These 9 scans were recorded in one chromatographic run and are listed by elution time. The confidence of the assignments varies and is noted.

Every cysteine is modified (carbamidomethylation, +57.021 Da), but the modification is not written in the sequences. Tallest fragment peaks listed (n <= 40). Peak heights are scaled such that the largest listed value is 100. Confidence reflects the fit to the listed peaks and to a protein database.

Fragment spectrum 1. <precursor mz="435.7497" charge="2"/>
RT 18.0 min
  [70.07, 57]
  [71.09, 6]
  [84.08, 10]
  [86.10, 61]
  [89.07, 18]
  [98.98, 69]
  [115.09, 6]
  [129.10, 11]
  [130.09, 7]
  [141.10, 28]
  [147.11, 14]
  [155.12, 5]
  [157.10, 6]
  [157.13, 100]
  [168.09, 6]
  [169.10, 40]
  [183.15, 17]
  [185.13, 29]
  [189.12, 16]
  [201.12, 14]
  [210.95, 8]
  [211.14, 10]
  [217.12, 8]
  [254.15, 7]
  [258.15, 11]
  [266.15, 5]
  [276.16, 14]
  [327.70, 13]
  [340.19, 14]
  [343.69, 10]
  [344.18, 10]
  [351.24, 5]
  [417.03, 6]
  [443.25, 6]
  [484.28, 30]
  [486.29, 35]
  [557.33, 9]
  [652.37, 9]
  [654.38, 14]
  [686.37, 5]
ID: ALP(+15.99)SPIEK [30%]
Assigned peaks: 147.11 [y1], 276.16 [y2], 486.29 [y4], 686.37 [y6], 343.69 [y6^2+], 185.13 [b2], 129.10 [y1-H2O], 130.09 [y1-NH3], 258.15 [y2-H2O], 157.13 [a2], 183.15 [int PI-CO], 211.14 [int PI], 340.19 [int PIE], 70.07 [Imm-P], 84.08 [Imm-K-NH3], 86.10 [Imm-L/I]

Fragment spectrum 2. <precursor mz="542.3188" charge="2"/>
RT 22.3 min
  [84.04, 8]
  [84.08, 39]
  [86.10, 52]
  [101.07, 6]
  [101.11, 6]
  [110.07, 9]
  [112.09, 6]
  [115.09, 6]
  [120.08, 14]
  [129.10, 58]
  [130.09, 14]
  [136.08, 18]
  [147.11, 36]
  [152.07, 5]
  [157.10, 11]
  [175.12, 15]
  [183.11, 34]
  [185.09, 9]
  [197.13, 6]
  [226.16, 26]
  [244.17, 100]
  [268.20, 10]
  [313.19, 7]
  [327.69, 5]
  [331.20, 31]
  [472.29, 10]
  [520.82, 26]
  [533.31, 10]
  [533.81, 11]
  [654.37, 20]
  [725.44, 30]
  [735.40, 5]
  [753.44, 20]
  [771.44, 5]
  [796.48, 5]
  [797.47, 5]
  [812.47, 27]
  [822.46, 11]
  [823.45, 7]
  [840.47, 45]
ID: (+43.01)-IRGINGVSPK [85%]
Modified residues: carbamylation on the N-terminus
Formula: C46H82N16O14
Theoretical neutral mass: 1082.6196 Da
Species: Mus musculus
Assigned peaks: 147.11 [y1], 244.17 [y2], 331.20 [y3], 771.44 [y8], 157.10 [b1], 313.19 [b2], 654.37 [b6], 327.69 [b6^2+], 753.44 [b7], 840.47 [b8], 130.09 [y1-NH3], 226.16 [y2-H2O], 822.46 [b8-H2O], 129.10 [a1], 725.44 [a7], 812.47 [a8], 533.31 [prec-H2O^2+], 533.81 [prec-NH3^2+], 185.09 [int SP], 84.08 [Imm-K-NH3], 86.10 [Imm-L/I], 101.11 [Imm-K], 112.09 [Imm-R-NH3]

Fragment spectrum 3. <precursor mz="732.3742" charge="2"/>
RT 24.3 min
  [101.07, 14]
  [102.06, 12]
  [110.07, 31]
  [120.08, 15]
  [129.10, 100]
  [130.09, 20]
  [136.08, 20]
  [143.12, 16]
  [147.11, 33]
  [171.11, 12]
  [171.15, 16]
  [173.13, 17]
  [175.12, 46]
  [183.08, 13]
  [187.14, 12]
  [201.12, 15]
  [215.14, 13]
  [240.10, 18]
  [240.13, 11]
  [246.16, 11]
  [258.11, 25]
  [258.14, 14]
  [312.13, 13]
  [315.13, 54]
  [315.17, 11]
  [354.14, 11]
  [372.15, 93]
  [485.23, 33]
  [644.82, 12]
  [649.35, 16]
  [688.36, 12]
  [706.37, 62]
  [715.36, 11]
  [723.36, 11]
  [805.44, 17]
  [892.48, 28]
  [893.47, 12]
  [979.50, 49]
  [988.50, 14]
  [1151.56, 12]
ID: (+27.99)-ATGGGLSSVGGGSSTIK [90%]
Modified residues: formylation on the N-terminus
Formula: C59H102N18O25
Theoretical neutral mass: 1462.7264 Da
Species: Homo sapiens
Assigned peaks: 147.11 [y1], 649.35 [y7], 706.37 [y8], 805.44 [y9], 892.48 [y10], 979.50 [y11], 258.11 [b3], 315.13 [b4], 372.15 [b5], 485.23 [b6], 129.10 [y1-H2O], 130.09 [y1-NH3], 688.36 [y8-H2O], 183.08 [b2-H2O], 240.10 [b3-H2O], 354.14 [b5-H2O], 723.36 [prec-H2O^2+], 143.12 [int GL-CO], 171.11 [int GL], 173.13 [int LS-CO], 187.14 [int TI-CO], 201.12 [int LS], 215.14 [int TI], 240.13 [int GLS-H2O], 258.14 [int GLS], 315.17 [int GGLS]

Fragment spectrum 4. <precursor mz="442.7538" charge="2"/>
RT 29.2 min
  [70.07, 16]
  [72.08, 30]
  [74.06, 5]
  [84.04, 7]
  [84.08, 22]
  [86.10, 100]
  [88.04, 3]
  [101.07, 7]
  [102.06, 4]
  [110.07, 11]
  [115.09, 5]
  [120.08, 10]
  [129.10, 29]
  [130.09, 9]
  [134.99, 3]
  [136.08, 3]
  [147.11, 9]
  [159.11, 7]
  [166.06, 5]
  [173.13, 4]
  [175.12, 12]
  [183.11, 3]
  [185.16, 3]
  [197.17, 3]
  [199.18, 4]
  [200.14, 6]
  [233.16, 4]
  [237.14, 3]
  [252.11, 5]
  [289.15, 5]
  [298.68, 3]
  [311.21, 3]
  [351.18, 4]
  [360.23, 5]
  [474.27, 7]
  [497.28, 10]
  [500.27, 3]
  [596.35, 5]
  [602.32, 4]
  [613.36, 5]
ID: (+27.99)-FLVHNVK [60%]
Assigned peaks: 147.11 [y1], 360.23 [y3], 497.28 [y4], 596.35 [y5], 298.68 [y5^2+], 289.15 [b2], 129.10 [y1-H2O], 130.09 [y1-NH3], 237.14 [int VH], 252.11 [int HN], 351.18 [int VHN], 72.08 [Imm-V], 84.08 [Imm-K-NH3], 86.10 [Imm-L/I], 110.07 [Imm-H], 120.08 [Imm-F]

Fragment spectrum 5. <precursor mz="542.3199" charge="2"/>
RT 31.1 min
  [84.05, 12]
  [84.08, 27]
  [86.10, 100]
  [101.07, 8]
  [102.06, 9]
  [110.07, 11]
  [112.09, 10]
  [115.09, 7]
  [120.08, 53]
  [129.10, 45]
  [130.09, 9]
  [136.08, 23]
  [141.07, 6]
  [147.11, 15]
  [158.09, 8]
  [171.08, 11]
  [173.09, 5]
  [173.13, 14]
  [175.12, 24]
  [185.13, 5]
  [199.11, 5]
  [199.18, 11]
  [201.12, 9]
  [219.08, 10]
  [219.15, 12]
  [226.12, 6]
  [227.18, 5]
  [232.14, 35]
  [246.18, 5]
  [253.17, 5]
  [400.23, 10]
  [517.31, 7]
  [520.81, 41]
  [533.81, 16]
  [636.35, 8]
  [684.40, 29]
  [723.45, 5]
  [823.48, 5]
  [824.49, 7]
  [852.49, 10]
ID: (+43.01)-SIRPLLEGR [75%]
Assigned peaks: 175.12 [y1], 232.14 [y2], 684.40 [y6], 400.23 [b3], 723.45 [b6], 852.49 [b7], 158.09 [y1-NH3], 823.48 [y7-NH3], 226.12 [b2-H2O], 824.49 [a7], 533.81 [prec-NH3^2+], 84.05 [Imm-E-H2O], 86.10 [Imm-L/I], 102.06 [Imm-E], 112.09 [Imm-R-NH3]

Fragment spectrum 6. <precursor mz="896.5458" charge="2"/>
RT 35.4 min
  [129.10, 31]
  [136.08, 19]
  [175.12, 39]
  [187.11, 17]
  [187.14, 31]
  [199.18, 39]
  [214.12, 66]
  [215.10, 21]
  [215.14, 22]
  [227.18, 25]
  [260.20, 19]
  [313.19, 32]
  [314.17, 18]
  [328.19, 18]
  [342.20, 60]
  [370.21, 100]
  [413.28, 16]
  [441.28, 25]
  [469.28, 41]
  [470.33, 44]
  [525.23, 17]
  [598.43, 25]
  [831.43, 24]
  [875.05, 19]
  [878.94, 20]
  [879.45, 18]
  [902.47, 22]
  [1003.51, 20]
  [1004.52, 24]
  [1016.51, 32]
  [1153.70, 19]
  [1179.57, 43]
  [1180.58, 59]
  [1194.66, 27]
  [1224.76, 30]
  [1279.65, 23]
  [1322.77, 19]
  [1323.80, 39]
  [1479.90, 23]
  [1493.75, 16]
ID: (+43.01)-AVVGVVAGGGRIDKPILK [90%]
Modified residues: carbamylation on the N-terminus
Formula: C80H142N24O22
Theoretical neutral mass: 1791.0731 Da
Species: Mus musculus
Assigned peaks: 260.20 [y2], 470.33 [y4], 598.43 [y5], 1153.70 [y11], 1224.76 [y12], 1323.80 [y13], 1479.90 [y15], 214.12 [b2], 313.19 [b3], 370.21 [b4], 469.28 [b5], 1194.66 [b13], 1322.77 [b14], 129.10 [y1-H2O], 199.18 [int IL-CO], 227.18 [int IL]

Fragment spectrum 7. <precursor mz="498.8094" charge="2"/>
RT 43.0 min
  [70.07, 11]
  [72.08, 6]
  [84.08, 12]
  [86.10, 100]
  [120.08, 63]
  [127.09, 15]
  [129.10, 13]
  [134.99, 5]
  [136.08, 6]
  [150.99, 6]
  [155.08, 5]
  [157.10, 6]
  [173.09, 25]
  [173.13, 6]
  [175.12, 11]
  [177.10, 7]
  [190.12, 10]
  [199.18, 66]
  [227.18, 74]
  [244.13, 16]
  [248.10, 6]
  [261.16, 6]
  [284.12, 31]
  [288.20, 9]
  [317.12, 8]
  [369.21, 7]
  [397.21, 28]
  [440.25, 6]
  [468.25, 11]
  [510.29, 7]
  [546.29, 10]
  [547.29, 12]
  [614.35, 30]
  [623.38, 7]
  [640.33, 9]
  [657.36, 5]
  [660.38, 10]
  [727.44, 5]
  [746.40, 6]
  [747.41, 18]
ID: (+27.99)-SPLAIRRR [40%]
Assigned peaks: 175.12 [y1], 397.21 [b4], 510.29 [b5], 369.21 [a4], 70.07 [Imm-P], 86.10 [Imm-L/I]

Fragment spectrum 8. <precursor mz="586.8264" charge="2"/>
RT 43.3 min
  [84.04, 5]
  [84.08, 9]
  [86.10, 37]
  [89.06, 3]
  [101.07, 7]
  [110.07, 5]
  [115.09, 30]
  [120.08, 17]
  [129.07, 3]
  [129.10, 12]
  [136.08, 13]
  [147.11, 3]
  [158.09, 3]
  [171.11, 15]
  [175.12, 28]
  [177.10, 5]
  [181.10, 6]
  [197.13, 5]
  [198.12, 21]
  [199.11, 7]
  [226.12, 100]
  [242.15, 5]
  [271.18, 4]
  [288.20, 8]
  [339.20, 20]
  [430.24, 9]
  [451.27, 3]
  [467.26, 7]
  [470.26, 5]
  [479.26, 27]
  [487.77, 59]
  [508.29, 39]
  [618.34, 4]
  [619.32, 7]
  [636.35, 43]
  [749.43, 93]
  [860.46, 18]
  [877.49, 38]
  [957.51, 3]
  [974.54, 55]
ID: (+27.99)-AVPQLQGYLR [85%]
Modified residues: formylation on the N-terminus
Formula: C53H85N15O15
Theoretical neutral mass: 1171.6350 Da
Species: Mus musculus
Assigned peaks: 175.12 [y1], 288.20 [y2], 451.27 [y3], 508.29 [y4], 636.35 [y5], 749.43 [y6], 877.49 [y7], 974.54 [y8], 487.77 [y8^2+], 199.11 [b2], 158.09 [y1-NH3], 271.18 [y2-NH3], 619.32 [y5-NH3], 860.46 [y7-NH3], 957.51 [y8-NH3], 479.26 [y8-NH3^2+], 181.10 [b2-H2O], 171.11 [a2], 197.13 [int VP], 198.12 [int PQ-CO], 226.12 [int PQ], 242.15 [int QL], 339.20 [int PQL], 467.26 [int PQLQ], 84.04 [Imm-Q-NH3], 86.10 [Imm-L/I], 101.07 [Imm-Q], 136.08 [Imm-Y]

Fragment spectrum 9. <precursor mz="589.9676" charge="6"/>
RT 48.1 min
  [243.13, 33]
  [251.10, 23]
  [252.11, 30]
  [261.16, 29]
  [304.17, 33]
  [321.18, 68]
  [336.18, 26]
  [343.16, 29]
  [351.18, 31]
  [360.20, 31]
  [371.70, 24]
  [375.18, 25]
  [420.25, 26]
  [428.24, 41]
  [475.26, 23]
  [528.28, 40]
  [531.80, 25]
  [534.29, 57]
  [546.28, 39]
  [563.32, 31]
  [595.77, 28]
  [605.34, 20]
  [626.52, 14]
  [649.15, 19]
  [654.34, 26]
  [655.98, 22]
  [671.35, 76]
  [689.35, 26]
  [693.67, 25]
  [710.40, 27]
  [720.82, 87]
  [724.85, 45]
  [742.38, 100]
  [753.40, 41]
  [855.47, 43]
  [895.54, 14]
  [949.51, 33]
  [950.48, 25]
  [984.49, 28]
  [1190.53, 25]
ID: FLVHNVKELEVLLMCN(+0.98)KSYCAEIAHNVSSK via the M+1 peak [70%] / FLVHNVKELEVLLMCNKSYCAEIAHNVSSK via the M+2 peak [15%]
Either deamidation, or the instrument picked a heavier isotope.
Species: Mus musculus
Assigned peaks, taking the likeliest candidate: 321.18 [y3], 420.25 [y4], 534.29 [y5], 671.35 [y6], 336.18 [y6^2+], 742.38 [y7], 371.70 [y7^2+], 855.47 [y8], 428.24 [y8^2+], 528.28 [y10^2+], 261.16 [b2], 710.40 [b6], 605.34 [b10^2+], 475.26 [b8-H2O^2+], 243.13 [int EL], 251.10 [int SY], 252.11 [int HN], 351.18 [int VHN]

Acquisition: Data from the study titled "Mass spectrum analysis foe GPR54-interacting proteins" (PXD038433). organism=Mus musculus. The study asks how the GPCR Gpr54, activated by kisspeptin-10 (Kp-10), controls Src kinase activity in osteoclasts. Gpr54 was immunoprecipitated from RAW264.7 macrophage lysates with or without 20 minutes of Kp-10 treatment, and co-precipitated proteins, especially phosphatases, were identified by label-free mass spectrometry. Sample conditions: strain: RAW264.7; material: macrophage cell line whole-cell lysate; time: 20 minutes; extract: anti-Gpr54 immunoprecipitation, on-bead tryptic digest. The proteins underwent trypsin digestion. These are HCD spectra acquired on Q Exactive.